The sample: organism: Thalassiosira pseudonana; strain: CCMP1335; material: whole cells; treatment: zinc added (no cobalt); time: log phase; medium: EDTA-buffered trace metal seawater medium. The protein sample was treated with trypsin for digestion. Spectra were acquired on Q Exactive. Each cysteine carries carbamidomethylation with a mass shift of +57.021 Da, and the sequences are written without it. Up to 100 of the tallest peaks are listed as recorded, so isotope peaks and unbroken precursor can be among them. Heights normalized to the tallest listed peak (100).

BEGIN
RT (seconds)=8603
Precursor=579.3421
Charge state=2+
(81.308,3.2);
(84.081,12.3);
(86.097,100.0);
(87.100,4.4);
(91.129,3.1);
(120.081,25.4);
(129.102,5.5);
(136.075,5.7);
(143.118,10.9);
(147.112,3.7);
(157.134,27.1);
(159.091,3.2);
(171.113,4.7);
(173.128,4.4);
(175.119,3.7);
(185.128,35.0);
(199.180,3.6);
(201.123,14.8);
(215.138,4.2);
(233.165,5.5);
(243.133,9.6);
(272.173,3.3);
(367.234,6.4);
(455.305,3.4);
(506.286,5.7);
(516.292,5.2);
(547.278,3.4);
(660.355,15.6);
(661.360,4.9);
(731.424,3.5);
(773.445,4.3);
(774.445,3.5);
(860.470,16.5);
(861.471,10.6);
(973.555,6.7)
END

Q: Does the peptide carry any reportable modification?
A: No modification to report.

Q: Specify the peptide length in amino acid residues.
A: 11 residues.

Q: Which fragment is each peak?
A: [(147.112, "y1 +K"), (660.355, "y6"), (773.445, "y7 +I"), (860.470, "y8 +S"), (973.555, "y9 +L"), (185.128, "b2 +LA"), (129.102, "y1-H2O"), (367.234, "b4-H2O"), (157.134, "a2"), (173.128, "LS-CO internal"), (201.123, "LS internal"), (215.138, "IE-CO internal"), (243.133, "IE internal"), (84.081, "imm K-NH3"), (86.097, "imm L/I"), (87.100, "imm L/I M+1"), (661.360, "y6 M+1"), (774.445, "y7 M+1"), (861.471, "y8 M+1")]

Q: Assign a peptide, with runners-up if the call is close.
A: LALSIIEAAEK
Chance of being right: 99%